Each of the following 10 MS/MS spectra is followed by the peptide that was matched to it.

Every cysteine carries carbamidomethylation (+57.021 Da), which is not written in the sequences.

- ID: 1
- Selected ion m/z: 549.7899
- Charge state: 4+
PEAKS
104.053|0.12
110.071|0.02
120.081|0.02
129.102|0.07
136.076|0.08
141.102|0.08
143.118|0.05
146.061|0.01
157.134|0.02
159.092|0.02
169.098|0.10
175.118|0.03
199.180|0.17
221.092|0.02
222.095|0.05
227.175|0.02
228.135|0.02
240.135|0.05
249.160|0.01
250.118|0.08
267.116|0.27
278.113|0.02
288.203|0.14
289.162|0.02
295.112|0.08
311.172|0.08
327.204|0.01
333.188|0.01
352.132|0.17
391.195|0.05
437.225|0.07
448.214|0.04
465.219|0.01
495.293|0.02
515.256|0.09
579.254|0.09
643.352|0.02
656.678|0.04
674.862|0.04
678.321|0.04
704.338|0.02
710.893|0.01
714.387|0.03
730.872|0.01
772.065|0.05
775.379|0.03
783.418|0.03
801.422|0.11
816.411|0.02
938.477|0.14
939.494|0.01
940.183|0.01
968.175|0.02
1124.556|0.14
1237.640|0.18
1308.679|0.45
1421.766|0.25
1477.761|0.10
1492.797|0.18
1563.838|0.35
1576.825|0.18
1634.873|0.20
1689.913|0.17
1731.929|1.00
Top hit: MYGLPAAAIAIWHSAKPENR - firm, 99%
Modified residues: none | Explained intensity: 73% | Backbone bonds with an ion: 17 of 19 | Organism: Escherichia coli
Ions assigned: y1+ = 175.118 | y2+ = 289.162 | y4+ = 515.256 | y5+ = 643.352 | y6+ = 714.387 | y7+ = 801.422 | y8+ = 938.477 | y9+ = 1124.556 | y10+ = 1237.640 | y11+ = 1308.679 | y12+ = 1421.766 | y13+ = 1492.797 | y14+ = 1563.838 | y15+ = 1634.873 | y16+ = 1731.929 | b2+ = 295.112 | b3+ = 352.132 | b4+ = 465.219 | b7+ = 704.338 | b8+ = 775.379 | y7-H2O+ = 783.418 | a2+ = 267.116 | internal PA-CO = 141.102 | internal PA = 169.098 | internal YG = 221.092 | internal PAA = 240.135 | internal PAAA = 311.172 | internal AAAI = 327.204 | internal PAAAIA = 495.293 | M immonium = 104.053 | H immonium = 110.071 | Y immonium = 136.076 | W immonium = 159.092

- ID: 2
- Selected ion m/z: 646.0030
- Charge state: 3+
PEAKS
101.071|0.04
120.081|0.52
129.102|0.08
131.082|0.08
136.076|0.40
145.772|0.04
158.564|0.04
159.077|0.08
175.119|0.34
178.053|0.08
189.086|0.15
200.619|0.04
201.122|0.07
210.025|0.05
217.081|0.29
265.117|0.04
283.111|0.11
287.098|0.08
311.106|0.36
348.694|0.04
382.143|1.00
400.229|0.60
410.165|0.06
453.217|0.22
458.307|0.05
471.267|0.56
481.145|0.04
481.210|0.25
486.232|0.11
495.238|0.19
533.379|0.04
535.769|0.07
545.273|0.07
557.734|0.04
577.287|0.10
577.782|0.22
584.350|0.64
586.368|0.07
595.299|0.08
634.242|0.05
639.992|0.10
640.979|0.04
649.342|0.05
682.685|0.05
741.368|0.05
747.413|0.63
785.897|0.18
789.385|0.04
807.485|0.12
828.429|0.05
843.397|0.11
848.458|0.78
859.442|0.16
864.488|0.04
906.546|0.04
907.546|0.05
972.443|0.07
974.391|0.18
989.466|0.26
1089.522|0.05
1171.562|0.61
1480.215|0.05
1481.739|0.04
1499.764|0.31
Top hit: QLEREGFEVTYLAPQR - good, 90%
Modified residues: none | Explained intensity: 55% | Backbone bonds with an ion: 7 of 15 | Organism: Escherichia coli
Ions assigned: y1+ = 175.119 | y3+ = 400.229 | y3++ = 200.619 | y4+ = 471.267 | y5+ = 584.350 | y6+ = 747.413 | y7+ = 848.458 | b8+ = 989.466 | b8++ = 495.238 | b10++ = 595.299 | b7-NH3+ = 843.397 | b8-NH3+ = 972.443 | b8-H2O++ = 486.232 | b9-H2O++ = 535.769 | b10-H2O+ = 1171.562 | a1+ = 101.071 | prec-H2O+++ = 639.992 | internal VT = 201.122 | internal TY = 265.117 | F immonium = 120.081 | Y immonium = 136.076

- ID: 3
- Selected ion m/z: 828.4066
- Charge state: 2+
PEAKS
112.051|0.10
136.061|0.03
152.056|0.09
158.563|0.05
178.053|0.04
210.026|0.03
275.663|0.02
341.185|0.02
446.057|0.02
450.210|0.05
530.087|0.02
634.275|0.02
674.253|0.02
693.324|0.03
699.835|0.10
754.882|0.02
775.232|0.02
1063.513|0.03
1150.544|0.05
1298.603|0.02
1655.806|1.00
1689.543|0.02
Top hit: SGITFSQELKDSGMR - good, 90%
Modified residues: none | Explained intensity: 14% | Backbone bonds with an ion: 5 of 14 | Organism: Escherichia coli
Ions assigned: y4+ = 450.210 | y6+ = 693.324 | y9+ = 1063.513 | y10+ = 1150.544 | y12++ = 699.835

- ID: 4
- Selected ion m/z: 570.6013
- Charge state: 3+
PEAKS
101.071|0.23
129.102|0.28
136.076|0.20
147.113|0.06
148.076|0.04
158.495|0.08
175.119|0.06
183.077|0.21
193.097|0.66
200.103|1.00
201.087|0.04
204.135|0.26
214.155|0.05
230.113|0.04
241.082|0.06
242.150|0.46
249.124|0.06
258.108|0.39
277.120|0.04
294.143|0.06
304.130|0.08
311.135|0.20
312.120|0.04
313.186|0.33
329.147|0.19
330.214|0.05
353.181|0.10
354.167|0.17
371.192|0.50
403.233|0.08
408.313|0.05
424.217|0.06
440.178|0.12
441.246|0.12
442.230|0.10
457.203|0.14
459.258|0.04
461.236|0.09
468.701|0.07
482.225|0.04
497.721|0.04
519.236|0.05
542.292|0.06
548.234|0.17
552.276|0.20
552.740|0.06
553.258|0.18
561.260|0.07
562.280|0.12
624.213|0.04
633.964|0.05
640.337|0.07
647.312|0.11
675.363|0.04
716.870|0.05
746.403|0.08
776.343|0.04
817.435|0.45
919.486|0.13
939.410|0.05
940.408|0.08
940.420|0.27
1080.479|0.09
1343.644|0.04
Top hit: LAQQQAMYESQQER - good, 90%
Modified residues: none | Explained intensity: 15% | Backbone bonds with an ion: 7 of 13 | Organism: Escherichia coli
Ions assigned: y1+ = 175.119 | y5+ = 647.312 | y6+ = 776.343 | y7+ = 939.410 | b3+ = 313.186 | b4+ = 441.246 | b6+ = 640.337 | b4-NH3+ = 424.217 | b5-NH3+ = 552.276 | Q immonium = 101.071 | Y immonium = 136.076

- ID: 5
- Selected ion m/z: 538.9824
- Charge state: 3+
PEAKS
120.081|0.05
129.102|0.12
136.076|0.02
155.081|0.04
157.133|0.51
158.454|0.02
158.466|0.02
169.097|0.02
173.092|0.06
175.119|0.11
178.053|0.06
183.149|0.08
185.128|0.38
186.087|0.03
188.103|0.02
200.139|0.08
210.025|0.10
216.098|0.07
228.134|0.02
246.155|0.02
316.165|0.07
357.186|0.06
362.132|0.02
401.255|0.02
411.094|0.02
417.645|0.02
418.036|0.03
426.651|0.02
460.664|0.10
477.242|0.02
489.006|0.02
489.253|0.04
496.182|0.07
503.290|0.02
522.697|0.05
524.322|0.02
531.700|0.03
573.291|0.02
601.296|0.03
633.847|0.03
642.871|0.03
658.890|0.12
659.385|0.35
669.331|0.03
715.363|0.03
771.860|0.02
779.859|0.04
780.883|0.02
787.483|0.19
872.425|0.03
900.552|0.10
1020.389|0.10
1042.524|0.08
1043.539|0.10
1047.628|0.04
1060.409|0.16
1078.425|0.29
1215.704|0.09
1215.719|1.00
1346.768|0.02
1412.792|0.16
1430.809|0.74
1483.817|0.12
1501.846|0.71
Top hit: IANTPAFIKGVTNLR - firm, 99%
Modified residues: none | Explained intensity: 70% | Backbone bonds with an ion: 10 of 14 | Organism: Escherichia coli
Ions assigned: y1+ = 175.119 | y4+ = 503.290 | y6+ = 659.385 | y7+ = 787.483 | y8+ = 900.552 | y9+ = 1047.628 | y9++ = 524.322 | y11+ = 1215.719 | y12++ = 658.890 | y13+ = 1430.809 | y14+ = 1501.846 | b2+ = 185.128 | b7+ = 715.363 | y13-H2O+ = 1412.792 | y14-H2O+ = 1483.817 | a2+ = 157.133 | internal PA = 169.097 | internal AN = 186.087 | internal NT-CO = 188.103 | internal NL-CO = 200.139 | internal NT = 216.098 | internal NL = 228.134 | internal PAF = 316.165 | F immonium = 120.081

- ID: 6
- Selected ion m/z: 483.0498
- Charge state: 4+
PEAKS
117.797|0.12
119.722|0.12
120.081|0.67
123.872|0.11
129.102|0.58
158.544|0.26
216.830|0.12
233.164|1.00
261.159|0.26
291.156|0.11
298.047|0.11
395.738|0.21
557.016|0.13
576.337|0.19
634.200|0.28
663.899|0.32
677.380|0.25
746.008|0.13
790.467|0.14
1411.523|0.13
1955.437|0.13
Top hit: LFLTKPLGIGVLTTAEKK - good, 90%
Modified residues: none | Explained intensity: 70% | Backbone bonds with an ion: 5 of 17 | Organism: Escherichia coli
Ions assigned: y5+ = 576.337 | y6+ = 677.380 | y7+ = 790.467 | y7++ = 395.738 | y13++ = 663.899 | y16+++ = 557.016 | b2+ = 261.159 | y1-H2O+ = 129.102 | a2+ = 233.164 | F immonium = 120.081

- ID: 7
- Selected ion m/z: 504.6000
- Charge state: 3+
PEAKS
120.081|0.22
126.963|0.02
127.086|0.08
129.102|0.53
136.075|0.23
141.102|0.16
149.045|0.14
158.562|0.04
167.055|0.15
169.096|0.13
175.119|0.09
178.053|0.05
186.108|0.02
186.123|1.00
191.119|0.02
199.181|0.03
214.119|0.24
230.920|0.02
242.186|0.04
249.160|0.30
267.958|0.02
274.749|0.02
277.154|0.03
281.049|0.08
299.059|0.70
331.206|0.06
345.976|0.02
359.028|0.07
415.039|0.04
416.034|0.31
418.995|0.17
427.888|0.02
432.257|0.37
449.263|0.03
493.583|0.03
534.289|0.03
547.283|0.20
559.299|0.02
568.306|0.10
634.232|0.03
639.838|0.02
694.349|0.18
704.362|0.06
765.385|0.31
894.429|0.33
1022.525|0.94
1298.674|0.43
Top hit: NVYIKEAFDTGVR - firm, 99%
Modified residues: none | Explained intensity: 63% | Backbone bonds with an ion: 10 of 12 | Organism: Escherichia coli
Ions assigned: y1+ = 175.119 | y3+ = 331.206 | y4+ = 432.257 | y5+ = 547.283 | y6+ = 694.349 | y7+ = 765.385 | y8+ = 894.429 | y9+ = 1022.525 | y10++ = 568.306 | y11+ = 1298.674 | b2+ = 214.119 | y10-H2O++ = 559.299 | a2+ = 186.123 | internal IK = 242.186 | internal YI-CO = 249.160 | internal YI = 277.154 | internal YIKE = 534.289 | F immonium = 120.081 | Y immonium = 136.075

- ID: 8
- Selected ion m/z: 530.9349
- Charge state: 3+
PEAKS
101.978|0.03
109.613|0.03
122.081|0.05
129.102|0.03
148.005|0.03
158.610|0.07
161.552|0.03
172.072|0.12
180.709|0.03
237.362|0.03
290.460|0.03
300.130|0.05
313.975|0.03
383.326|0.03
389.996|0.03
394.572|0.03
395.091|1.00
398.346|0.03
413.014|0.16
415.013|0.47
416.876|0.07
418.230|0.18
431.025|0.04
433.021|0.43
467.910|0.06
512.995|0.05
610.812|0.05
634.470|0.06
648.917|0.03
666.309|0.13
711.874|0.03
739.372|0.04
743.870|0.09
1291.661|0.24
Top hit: NGQAANKAAVTM(ox)PSSK - good, 90%
Modified residues: oxidation on M12 | Explained intensity: 21% | Backbone bonds with an ion: 5 of 15 | Organism: Escherichia coli
Ions assigned: y4+ = 418.230 | y6+ = 666.309 | y12++ = 610.812 | y13+ = 1291.661 | b2+ = 172.072 | b3+ = 300.130 | y1-H2O+ = 129.102

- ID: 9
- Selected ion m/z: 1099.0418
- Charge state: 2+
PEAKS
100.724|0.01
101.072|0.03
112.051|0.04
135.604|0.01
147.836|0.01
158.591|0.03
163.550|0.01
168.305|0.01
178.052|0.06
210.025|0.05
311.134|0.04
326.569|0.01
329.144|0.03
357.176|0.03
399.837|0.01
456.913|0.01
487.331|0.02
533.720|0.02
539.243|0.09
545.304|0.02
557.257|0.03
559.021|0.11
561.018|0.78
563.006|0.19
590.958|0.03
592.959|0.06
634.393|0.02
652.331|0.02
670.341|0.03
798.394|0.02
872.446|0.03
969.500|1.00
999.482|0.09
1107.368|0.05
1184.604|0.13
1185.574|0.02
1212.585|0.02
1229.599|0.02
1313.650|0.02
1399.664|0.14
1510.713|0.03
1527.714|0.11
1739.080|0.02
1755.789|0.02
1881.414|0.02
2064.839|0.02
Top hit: EAQLDIQSQSQPPTEEQLR - good, 90%
Modified residues: none | Explained intensity: 46% | Backbone bonds with an ion: 8 of 18 | Organism: Escherichia coli
Ions assigned: y4+ = 545.304 | y7+ = 872.446 | y8+ = 969.500 | y10+ = 1184.604 | y12+ = 1399.664 | b3+ = 329.144 | b5+ = 557.257 | b6+ = 670.341 | b7+ = 798.394 | y13-NH3+ = 1510.713 | b3-H2O+ = 311.134 | b5-H2O+ = 539.243 | b6-H2O+ = 652.331 | internal QLD = 357.176 | Q immonium = 101.072

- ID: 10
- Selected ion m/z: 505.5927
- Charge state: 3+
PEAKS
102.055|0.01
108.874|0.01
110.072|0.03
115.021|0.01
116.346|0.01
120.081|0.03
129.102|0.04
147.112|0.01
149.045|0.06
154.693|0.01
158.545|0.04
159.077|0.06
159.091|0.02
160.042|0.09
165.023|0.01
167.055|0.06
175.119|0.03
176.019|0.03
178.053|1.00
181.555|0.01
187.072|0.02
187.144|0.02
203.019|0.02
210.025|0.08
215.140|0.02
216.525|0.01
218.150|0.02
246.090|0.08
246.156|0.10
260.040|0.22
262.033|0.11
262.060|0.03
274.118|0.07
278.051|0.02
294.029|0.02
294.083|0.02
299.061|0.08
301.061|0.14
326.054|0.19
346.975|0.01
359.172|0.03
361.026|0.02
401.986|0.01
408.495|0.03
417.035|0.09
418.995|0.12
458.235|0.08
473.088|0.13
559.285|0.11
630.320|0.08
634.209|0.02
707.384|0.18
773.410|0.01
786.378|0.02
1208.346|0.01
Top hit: MNIIEANVATPDAR - good, 90%
Modified residues: none | Explained intensity: 14% | Backbone bonds with an ion: 8 of 13 | Organism: Escherichia coli
Ions assigned: y1+ = 175.119 | y2+ = 246.156 | y4+ = 458.235 | y5+ = 559.285 | y6+ = 630.320 | b2+ = 246.090 | b3+ = 359.172 | b7+ = 786.378 | E immonium = 102.055

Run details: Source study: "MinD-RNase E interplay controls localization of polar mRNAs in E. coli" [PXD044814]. Sample from Escherichia coli. The digestion used trypsin. The mass spectrometer used for acquisition was Q Exactive Plus. Processing: isotope clusters collapsed and converted to charge 1; other peaks left as measured.